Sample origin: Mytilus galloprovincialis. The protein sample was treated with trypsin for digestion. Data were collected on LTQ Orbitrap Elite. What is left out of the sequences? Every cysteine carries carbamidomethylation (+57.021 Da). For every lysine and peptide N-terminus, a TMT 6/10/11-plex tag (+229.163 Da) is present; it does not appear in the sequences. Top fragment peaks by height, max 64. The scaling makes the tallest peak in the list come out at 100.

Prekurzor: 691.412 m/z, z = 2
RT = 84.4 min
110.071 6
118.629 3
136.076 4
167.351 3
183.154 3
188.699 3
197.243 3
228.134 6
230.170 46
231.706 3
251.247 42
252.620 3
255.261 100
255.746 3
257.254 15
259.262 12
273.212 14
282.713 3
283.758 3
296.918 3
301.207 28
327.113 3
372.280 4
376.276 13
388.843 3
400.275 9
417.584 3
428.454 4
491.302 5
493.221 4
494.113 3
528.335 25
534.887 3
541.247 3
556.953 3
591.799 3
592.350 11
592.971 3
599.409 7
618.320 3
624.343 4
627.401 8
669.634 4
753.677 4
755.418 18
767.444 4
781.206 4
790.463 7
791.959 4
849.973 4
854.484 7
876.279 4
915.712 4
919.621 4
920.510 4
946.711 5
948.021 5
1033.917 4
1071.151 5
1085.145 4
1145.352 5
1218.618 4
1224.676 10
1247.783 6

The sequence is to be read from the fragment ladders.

For precursor m/z 691.412 and charge 2+: neutral mass 1380.809 Da.

y ions in order from the C-terminus, measured from water plus a proton (19.018):
y1 376.276: +357.258 = K(+229.16)
y2 491.302: +115.026 = D
y3 592.350: +101.048 = T
y4 755.418: +163.068 = Y
y5 854.484: +99.066 = V
From the last y ion to the intact peptide (MH+): 527.33 = an unassigned stretch

The b-ion series, read from the N-terminus, with a start of 1.007 (one proton):
b1 301.207: +300.200 = A with the terminal +229.16
b2 400.275: +99.068 = V
b3 528.335: +128.060 = Q
b4 627.401: +99.066 = V
b5 790.463: +163.062 = Y
Remainder from the last b ion to MH+ minus water: 573.34 = an unassigned stretch

The spectrum matches AVQVYTDK, whose calculated mass is 1380.802 Da.

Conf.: confident, 99%
Fragment assignments: [(376.276, "y1"), (491.302, "y2"), (592.350, "y3"), (755.418, "y4"), (854.484, "y5"), (301.207, "b1"), (400.275, "b2"), (528.335, "b3"), (627.401, "b4"), (790.463, "b5"), (273.212, "a1"), (372.280, "a2"), (599.409, "a4"), (136.076, "Imm-Y"), (230.170, "intact tag")]